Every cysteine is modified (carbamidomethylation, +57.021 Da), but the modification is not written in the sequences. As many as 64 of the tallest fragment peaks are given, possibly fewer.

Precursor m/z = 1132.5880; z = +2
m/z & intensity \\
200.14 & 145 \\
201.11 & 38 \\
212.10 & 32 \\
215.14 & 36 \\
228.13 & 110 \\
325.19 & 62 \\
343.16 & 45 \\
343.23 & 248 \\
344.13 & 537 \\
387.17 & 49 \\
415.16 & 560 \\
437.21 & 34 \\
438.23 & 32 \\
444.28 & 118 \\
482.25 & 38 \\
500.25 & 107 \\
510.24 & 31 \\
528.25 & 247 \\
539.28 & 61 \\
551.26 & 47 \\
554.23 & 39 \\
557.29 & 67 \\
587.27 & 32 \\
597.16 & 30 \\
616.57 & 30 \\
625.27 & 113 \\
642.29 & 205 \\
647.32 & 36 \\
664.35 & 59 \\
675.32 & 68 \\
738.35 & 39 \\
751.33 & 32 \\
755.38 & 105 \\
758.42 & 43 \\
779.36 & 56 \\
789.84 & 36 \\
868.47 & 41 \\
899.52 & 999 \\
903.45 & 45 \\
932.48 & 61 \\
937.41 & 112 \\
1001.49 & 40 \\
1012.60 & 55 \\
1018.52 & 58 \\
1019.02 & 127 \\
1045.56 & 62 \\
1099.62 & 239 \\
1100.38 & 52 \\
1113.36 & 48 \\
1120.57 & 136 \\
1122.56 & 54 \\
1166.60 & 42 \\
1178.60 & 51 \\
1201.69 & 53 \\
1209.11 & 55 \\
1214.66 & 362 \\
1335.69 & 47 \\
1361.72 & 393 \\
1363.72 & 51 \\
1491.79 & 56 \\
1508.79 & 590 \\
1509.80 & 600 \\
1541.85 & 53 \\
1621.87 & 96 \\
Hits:
#1 NLPMDAIFFDSIPSGTLTPVK selected as M+1, probability 90%
Modifications: none
Bond coverage: 11 of 20
Peak assignments:
200.14,a2
215.14,int TL
228.13,b2
325.19,b3
343.16,int PSGT
343.23,y3
344.13,int PMD
415.16,int PMDA
444.28,y4
528.25,int PMDAI
554.23,b5-NH3
557.29,int PSGTLT
625.27,b6-NH3
642.29,b6
675.32,int PMDAIF
738.35,b7-NH3
755.38,b7
899.52,y9
1012.60,y10
1018.52,y19^2
1019.02,y19^2+i
1099.62,y11
1214.66,y12
1361.72,y13
1491.79,y14-NH3
1508.79,y14
1509.80,y14+i
1621.87,y15

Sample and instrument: Species of origin: Homo sapiens. Enzyme: trypsin. The technique used to fragment the peptides was HCD.